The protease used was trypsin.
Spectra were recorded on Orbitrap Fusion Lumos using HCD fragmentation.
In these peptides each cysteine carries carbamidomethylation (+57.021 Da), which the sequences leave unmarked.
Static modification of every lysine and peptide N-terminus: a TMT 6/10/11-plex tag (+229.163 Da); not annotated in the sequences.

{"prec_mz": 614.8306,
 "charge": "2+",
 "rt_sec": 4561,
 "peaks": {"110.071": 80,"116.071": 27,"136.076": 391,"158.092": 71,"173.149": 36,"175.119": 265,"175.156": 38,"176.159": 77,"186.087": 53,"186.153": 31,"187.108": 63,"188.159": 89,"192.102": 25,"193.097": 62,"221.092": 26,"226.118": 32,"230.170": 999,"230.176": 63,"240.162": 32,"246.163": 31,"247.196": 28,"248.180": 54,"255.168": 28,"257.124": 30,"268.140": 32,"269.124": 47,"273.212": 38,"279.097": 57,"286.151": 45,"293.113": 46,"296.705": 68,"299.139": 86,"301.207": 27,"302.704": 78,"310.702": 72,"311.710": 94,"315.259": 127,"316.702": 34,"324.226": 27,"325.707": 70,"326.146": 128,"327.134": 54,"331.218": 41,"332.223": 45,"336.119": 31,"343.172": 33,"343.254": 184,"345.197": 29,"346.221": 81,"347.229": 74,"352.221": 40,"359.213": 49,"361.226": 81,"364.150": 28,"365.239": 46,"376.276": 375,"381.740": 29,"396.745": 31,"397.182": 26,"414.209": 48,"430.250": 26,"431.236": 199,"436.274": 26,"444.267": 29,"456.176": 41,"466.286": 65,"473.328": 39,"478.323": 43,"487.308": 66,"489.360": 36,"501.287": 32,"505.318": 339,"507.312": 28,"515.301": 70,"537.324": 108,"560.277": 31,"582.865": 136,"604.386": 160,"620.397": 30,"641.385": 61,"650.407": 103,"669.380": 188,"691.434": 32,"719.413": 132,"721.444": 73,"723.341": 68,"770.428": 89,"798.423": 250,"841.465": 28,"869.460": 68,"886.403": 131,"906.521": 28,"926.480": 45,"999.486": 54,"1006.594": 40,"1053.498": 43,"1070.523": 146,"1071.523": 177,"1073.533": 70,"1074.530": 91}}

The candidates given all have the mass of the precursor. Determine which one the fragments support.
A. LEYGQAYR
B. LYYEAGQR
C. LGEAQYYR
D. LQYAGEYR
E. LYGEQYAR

LYYEAGQR, listed as B. Matched b and y ions per candidate: 3 for A, 10 for B, 3 for C, 3 for D and 4 for E.

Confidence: 99%
Fragment annotation:
230.170 cleaved tag
136.076 immonium Y
175.119 y1
798.423 b4
431.236 y4
669.380 b3
343.254 b1
886.403 y7
315.259 a1
770.428 a4
158.092 y1-NH3
869.460 b5
723.341 y6
641.385 a3
414.209 y4-NH3
286.151 y2-NH3
926.480 b6
478.323 a2
456.176 int YYE
343.172 y3-NH3
560.277 y5
257.124 int AGQ
364.150 int YEA
841.465 a5